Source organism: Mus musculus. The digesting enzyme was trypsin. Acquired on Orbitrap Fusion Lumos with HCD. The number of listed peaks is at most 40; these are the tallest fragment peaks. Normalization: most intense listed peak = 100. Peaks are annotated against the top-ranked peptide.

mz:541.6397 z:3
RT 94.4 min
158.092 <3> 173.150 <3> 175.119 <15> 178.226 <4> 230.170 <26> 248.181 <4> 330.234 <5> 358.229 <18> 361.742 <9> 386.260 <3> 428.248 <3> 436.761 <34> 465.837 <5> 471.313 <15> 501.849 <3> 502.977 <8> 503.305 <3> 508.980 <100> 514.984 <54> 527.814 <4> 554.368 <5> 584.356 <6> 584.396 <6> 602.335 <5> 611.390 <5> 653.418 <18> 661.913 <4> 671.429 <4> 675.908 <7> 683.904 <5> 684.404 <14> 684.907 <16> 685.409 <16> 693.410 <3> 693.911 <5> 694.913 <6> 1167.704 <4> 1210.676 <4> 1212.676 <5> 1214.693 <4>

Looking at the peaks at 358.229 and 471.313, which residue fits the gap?
Peak-to-peak difference 113.084; matches leucine or isoleucine (L/I), residue mass 113.084.

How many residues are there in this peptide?
9 residues long.

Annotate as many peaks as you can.
y1 +R 175.119 | y5^2+ 436.761 | b1 +(tmt)-Q 358.229 | b2 +L 471.313 | b3 +L 584.396 | y1-NH3 158.092 | y5-NH3^2+ 428.248 | y7-H3PO4^2+ 527.814 | y8-H3PO4 1167.704 | y8-H3PO4^2+ 584.356 | b4-H3PO4 653.418 | b6-H3PO4^2+ 554.368 | b7-H3PO4^2+ 611.390 | b8-H3PO4^2+ 675.908 | a1 330.234 | p-H3PO4^3+ 508.980 | cleaved tag 230.170

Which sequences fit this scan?
(tmt)-QLLS(ph)PK(tmt)NER (confidence 99%)